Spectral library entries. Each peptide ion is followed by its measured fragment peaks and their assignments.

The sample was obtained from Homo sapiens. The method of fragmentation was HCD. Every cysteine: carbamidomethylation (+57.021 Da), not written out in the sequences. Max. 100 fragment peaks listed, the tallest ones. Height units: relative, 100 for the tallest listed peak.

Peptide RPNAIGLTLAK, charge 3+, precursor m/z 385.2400
112.087 2 Imm-R-NH3
115.087 2
120.081 2
127.086 1
129.102 9 y1-H2O
130.086 4 y1-NH3
136.589 3
140.081 1
143.117 9
147.112 8 y1
157.108 4
157.133 3
158.092 4
171.112 4
171.149 1
175.118 15
183.111 1
186.086 2
187.143 6
194.128 2
195.112 4
197.128 3
197.612 1
199.143 1
200.138 4 y2-H2O
201.123 4 y2-NH3
212.102 2
212.138 2
215.113 2
215.138 8
218.149 17 y2
220.123 2 b4 2+
220.670 6
225.042 3
237.135 4 b2-NH3
243.133 1
253.168 8
254.154 15
255.141 4
262.667 5
270.191 7
272.159 13 int. GLT
276.144 2
280.163 1
286.176 1 int. TLA
292.690 2 y6-H2O 2+
293.170 2
298.176 1
310.212 2
311.181 1
312.165 3
325.186 5
325.719 5
327.246 1
329.192 47
331.233 10 y3
334.724 1
339.239 5
341.264 2
343.197 3
350.192 3 b3-H2O
351.173 4 b3-NH3
357.247 2
367.232 7
368.202 28 b3
369.258 4
393.246 4
394.212 3
410.275 4
411.244 81 a4
414.268 1 y4-H2O
421.228 2 b4-H2O
422.210 3 b4-NH3
428.285 3
432.280 17 y4
436.267 1
438.270 6
439.239 100 b4
440.328 3
456.277 4
458.234 19
468.327 5
470.272 2
485.354 2
507.303 2
511.369 4
524.329 5 a5
535.299 1 b5-NH3
545.364 3 y5
552.323 3 b5
571.319 2
581.349 2 a6
583.354 49
597.367 1
602.385 54 y6
609.343 9 b6
686.343 2
696.437 9
715.465 2 y7
Est. probability: 0.99